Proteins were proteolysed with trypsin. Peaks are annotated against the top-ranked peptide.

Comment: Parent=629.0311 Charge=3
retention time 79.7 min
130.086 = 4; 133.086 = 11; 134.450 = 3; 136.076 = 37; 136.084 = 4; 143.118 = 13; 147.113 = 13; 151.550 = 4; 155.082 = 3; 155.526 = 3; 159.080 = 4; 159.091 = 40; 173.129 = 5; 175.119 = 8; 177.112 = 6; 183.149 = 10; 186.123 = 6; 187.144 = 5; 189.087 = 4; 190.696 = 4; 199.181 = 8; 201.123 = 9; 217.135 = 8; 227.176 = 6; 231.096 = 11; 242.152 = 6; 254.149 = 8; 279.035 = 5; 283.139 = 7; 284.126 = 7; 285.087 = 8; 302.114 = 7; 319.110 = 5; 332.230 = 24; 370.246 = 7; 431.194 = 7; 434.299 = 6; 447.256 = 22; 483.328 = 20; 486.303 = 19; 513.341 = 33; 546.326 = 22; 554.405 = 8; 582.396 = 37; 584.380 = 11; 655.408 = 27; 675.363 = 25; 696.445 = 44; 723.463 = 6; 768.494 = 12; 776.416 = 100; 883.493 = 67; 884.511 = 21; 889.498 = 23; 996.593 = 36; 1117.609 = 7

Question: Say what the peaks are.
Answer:
y7 776.416
b8 883.493
imm(W) 159.091
b6 582.396
b9 996.593
y6 675.363
y3 332.230
y8 889.498
y4 447.256
y5 546.326
b5 483.328
y1 147.113
int. TE 231.096
int. IL-CO 199.181
a6 554.405
b4 370.246
y10 1117.609
int. WD 302.114
int. GK 186.123
int. IL 227.176
int. AGI 242.152
b4-NH3++ 177.112
y1-NH3 130.086

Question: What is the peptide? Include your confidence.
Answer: KAGILVWDLITEVN(deam)GKK
Estimated probability: 0.95

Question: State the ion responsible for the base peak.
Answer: It is y7 at m/z 776.416: the last 7 residues (TEVNGKK), charge 1+.

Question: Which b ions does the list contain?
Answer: b4, b5, b6, b8 and b9.